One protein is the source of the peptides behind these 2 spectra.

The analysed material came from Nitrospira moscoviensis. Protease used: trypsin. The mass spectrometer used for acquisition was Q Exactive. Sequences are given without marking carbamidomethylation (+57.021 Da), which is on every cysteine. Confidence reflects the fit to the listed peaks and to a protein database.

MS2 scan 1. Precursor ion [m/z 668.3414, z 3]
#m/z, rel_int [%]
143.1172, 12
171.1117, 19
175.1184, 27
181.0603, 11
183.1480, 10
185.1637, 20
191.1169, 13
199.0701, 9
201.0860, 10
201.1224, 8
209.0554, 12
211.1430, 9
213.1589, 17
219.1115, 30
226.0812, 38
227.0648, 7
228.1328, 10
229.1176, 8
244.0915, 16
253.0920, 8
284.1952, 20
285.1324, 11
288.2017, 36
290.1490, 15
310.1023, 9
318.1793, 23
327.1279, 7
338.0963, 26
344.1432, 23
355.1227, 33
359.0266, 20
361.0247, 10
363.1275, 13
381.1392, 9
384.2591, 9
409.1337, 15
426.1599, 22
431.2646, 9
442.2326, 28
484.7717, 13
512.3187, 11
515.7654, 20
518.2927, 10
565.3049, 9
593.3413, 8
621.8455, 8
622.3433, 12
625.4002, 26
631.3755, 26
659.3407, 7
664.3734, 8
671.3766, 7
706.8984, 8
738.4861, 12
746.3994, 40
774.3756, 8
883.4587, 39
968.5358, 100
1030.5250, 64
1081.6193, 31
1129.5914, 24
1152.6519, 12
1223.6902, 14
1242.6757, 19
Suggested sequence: ENEAFAVLVFHDITELR, probability 0.99
Fragment matches: 143.1172 is internal-AV-CO, 171.1117 is internal-AV, 175.1184 is y1+, 185.1637 is internal-VL-CO, 191.1169 is internal-AF-CO, 201.0860 is internal-EA, 201.1224 is internal-DI-CO, 213.1589 is internal-VL, 219.1115 is internal-AF, 226.0812 is b2-H2O+, 227.0648 is b2-NH3+, 229.1176 is internal-DI, 244.0915 is b2+, 253.0920 is internal-HD, 284.1952 is internal-AVL, 285.1324 is internal-FH, 288.2017 is y2+, 290.1490 is internal-AFA, 318.1793 is internal-FAV, 355.1227 is b3-H2O+, 426.1599 is b4-H2O+, 431.2646 is internal-FAVL, 442.2326 is y7++, 515.7654 is y8++, 518.2927 is y4+, 565.3049 is y9++, 621.8455 is y10++, 622.3433 is y10++ isotope, 631.3755 is y5+, 671.3766 is y11++, 706.8984 is y12++, 746.3994 is y6+, 883.4587 is y7+, 1030.5250 is y8+, 1129.5914 is y9+, 1242.6757 is y10+

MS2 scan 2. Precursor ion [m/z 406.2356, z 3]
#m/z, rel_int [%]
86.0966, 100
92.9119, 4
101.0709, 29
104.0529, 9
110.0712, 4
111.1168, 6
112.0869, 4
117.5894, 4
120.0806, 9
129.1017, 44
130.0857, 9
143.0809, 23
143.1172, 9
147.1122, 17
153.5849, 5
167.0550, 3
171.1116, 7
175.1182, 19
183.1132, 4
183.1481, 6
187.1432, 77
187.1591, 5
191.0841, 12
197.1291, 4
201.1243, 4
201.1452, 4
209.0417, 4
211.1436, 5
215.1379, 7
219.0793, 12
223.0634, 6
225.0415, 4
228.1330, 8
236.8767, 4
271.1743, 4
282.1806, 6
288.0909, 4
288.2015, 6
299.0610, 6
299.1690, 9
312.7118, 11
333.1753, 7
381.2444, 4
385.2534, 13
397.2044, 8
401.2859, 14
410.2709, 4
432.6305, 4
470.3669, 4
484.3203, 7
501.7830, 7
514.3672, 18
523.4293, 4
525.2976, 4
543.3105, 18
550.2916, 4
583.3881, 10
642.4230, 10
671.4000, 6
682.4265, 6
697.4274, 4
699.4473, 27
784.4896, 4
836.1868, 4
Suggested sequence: TLSMIKPIADK, probability 0.99
Fragment matches: 86.0966 is imm(L/I), 104.0529 is imm(M), 129.1017 is y1-H2O+, 130.0857 is y1-NH3+, 147.1122 is y1+, 187.1432 is a2+, 197.1291 is b2-H2O+, 215.1379 is b2+, 282.1806 is internal-PIA, 333.1753 is y3+, 397.2044 is internal-PIAD, 410.2709 is internal-KPIA, 501.7830 is y9++, 525.2976 is y5-H2O+, 543.3105 is y5+, 671.4000 is y6+, 784.4896 is y7+
Probable second peptide in the scan: LNVVPIR (2+, m/z 405.76): 175.1182 is y1+, 228.1330 is b2+, 288.2015 is y2+, 385.2534 is y3+, 484.3203 is y4+, 583.3881 is y5+, 697.4274 is y6+

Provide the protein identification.
histidine kinase (NITMOv2_0714, A0A0K2G890).

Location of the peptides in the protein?
ENEAFAVLVFHDITELR (349-365), TLSMIKPIADK (455-465).

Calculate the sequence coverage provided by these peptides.
Together they cover 28 out of 618 residues (5%).